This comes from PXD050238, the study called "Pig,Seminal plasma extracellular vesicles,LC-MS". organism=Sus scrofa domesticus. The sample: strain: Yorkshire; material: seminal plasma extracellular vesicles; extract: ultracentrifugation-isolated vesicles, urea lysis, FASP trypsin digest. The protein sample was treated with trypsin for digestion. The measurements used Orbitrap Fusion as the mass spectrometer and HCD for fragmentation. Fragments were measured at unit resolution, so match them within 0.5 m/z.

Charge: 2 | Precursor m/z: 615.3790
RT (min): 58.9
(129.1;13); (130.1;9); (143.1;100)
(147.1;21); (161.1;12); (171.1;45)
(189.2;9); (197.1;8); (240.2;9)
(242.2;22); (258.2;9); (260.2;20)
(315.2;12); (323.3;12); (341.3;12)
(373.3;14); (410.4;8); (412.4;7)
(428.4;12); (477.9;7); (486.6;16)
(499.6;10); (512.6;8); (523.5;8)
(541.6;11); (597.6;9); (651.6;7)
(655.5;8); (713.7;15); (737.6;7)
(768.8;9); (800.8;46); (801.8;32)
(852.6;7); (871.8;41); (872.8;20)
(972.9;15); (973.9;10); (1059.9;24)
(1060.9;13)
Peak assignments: y1 (147.1) | y2 (260.2) | y3 (373.3) | y4 (486.6) | y6 (713.7) | y7 (800.8) | y8 (871.8) | y9 (972.9) | y10 (1059.9) | b2 (171.1) | b3 (258.2) | y5-NH3 (597.6) | y9-H2O(2+) (477.9) | b3-H2O (240.2) | b4-H2O (341.3) | b5-H2O (412.4) | b6-H2O (499.6) | a2 (143.1) | y8 13C (872.8) | y9 13C (973.9) | y10 13C (1060.9)
Potential peptides:
1. GLSTASVQLLLK | 99%
Modifications: none
Backbone bonds with an ion: 9 of 11
Observed mass: 1228.743 Da
Residues the ladder does not order: G1-L2, V7-Q8